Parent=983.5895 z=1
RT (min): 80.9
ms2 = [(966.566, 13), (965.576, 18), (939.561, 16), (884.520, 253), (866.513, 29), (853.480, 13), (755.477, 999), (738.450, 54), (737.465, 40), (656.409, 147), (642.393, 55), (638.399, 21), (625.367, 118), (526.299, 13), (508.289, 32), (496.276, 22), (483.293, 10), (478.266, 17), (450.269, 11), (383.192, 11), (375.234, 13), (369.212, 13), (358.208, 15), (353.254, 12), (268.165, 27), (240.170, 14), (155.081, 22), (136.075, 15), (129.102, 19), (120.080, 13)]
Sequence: IDLPGITRV - confident
Chemical formula: C44H78N12O13
Calculated mass: 982.5811 Da
Error: +1.1 ppm
Neutral mass: 982.582 Da
Marked peaks:
* 155.081 = internal PG
* 268.165 = internal LPG
* 369.212 = internal PGIT
* 375.234 = y3
* 383.192 = internal DLPG
* 478.266 = b5-H2O
* 496.276 = b5
* 625.367 = y6-NH3
* 642.393 = y6
* 737.465 = y7-H2O
* 738.450 = y7-NH3
* 755.477 = y7
* 853.480 = y8-NH3
* 866.513 = b8
* 965.576 = precursor-H2O
* 966.566 = precursor-NH3

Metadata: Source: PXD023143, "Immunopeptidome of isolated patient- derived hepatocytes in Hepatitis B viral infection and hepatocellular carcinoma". The sample derives from Homo sapiens. The sample: extract: HLA-I bound peptides (immunoprecipitation). Protease: none. Acquisition: HCD on Orbitrap Fusion Lumos.